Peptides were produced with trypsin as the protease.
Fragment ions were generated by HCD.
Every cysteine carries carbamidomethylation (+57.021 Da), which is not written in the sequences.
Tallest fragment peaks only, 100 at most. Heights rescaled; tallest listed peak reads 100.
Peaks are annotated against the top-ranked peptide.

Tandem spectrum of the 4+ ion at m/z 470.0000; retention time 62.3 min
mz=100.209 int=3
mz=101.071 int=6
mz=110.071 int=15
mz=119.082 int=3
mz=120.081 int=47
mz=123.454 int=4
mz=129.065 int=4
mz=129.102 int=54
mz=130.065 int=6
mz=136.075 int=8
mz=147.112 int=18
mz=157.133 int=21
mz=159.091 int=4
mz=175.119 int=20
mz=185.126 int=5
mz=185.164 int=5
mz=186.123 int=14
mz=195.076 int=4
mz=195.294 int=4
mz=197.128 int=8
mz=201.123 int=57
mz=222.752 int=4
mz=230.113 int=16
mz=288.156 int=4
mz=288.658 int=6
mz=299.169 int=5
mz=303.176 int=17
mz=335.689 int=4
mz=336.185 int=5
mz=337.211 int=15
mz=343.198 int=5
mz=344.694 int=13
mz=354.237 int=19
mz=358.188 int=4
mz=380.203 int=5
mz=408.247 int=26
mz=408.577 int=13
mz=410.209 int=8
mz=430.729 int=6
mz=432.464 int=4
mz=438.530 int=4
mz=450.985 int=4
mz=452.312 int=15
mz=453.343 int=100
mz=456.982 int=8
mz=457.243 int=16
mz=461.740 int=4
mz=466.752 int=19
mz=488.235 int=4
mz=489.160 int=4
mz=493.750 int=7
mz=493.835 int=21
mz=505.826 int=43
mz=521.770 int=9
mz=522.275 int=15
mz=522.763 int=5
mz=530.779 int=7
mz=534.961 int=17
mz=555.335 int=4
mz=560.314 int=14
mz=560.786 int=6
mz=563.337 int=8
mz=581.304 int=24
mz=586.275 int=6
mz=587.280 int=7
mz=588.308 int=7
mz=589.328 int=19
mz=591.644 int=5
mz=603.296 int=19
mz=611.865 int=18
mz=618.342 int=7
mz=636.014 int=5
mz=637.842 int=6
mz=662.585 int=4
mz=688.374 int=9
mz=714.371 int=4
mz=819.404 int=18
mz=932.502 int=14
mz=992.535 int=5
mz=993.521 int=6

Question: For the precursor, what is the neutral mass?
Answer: 1875.971 Da. Working: subtract the proton mass 1.00728 from the m/z, then multiply by 4.

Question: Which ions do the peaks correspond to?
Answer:
101.071  immonium Q
120.081  immonium F
175.119  y(1)
303.176  y(2)
335.689  y(5)-H2O++
343.198  int. LTQ
344.694  y(5)++
410.209  y(6)++
466.752  y(7)++
521.770  y(8)-H2O++
522.275  y(8)-NH3++
530.779  y(8)++
560.314  y(4)
581.304  y(9)++
586.275  b(5)-NH3
588.308  y(14)+++
603.296  b(5)
637.842  y(10)++
688.374  y(5)
714.371  b(12)-H2O++
819.404  y(6)
932.502  y(7)

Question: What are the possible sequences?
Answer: NGRQFLTQLMQKEQR (99%)